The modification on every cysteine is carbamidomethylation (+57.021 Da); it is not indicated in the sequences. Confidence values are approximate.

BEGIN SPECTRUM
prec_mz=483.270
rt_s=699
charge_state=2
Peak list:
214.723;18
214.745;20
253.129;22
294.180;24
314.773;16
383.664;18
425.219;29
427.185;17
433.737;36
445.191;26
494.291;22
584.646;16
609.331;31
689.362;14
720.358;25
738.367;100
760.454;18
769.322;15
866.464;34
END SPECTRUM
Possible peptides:
1) VKEDK(+72.02)FK - moderate
Observed mass: 964.525 Da
Fragment assignments: y2 294.180, y6-NH3^2+ 425.219, int(EDK(+72.02)-H2O) 427.185, y6^2+ 433.737, int(EDK(+72.02)) 445.191, y3 494.291, y4 609.331, y5-H2O 720.358, y5 738.367, y6 866.464

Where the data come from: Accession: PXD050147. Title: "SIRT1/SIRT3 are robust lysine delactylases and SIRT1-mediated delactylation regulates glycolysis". Material from Homo sapiens was analysed. Recorded for this sample: strain: HepG2; material: cells; health: hepatoblastoma; genotype: wild type; extract: lysine lactylation peptide enrichment (pan anti-Kla). Protein cleavage by trypsin. Precursors were fragmented using HCD; instrument: Q Exactive HF.